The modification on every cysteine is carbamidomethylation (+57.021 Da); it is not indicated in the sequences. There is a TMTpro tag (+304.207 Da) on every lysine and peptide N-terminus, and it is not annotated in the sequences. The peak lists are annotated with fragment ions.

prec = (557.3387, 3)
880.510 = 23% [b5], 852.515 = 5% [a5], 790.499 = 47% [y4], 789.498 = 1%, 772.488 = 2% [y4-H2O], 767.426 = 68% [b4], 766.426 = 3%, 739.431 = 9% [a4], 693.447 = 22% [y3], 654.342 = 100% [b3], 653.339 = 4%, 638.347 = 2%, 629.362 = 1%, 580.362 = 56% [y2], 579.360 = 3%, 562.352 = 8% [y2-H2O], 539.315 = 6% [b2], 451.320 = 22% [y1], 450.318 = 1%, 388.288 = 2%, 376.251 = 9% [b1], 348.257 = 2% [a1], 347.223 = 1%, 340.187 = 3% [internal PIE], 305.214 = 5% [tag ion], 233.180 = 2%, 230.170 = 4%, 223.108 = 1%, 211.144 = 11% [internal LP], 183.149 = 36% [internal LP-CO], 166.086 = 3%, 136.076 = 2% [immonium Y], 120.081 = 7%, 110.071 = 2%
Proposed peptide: AYDLLPIEK
Posterior probability: 0.99
Competing matches: none
PTMs: only the fixed ones
Molecular formula: C66[13C]14H130N12[15N]4O21
Theoretical neutral mass: 1668.9948 Da
Backbone bonds with an ion: 8 of 8
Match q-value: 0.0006
Protein: Syntaxin binding protein 3 (Stxbp3, Q99PV2)
Cleavage: one end was not made by the enzyme
Stretches of unproven order: none

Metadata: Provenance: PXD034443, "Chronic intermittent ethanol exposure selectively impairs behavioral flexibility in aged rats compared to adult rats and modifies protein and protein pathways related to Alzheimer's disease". Sample species: Rattus norvegicus. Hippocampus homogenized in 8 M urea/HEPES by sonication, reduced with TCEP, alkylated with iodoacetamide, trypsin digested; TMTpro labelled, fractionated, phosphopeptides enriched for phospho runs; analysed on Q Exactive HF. Experimental condition: material: hippocampus; time: young adult (8 weeks old at start); tmt mix: ethanol gavage and water gavage rats; fraction: 6. Peptides were generated by digestion with trypsin. The peptides were measured on Q Exactive HF.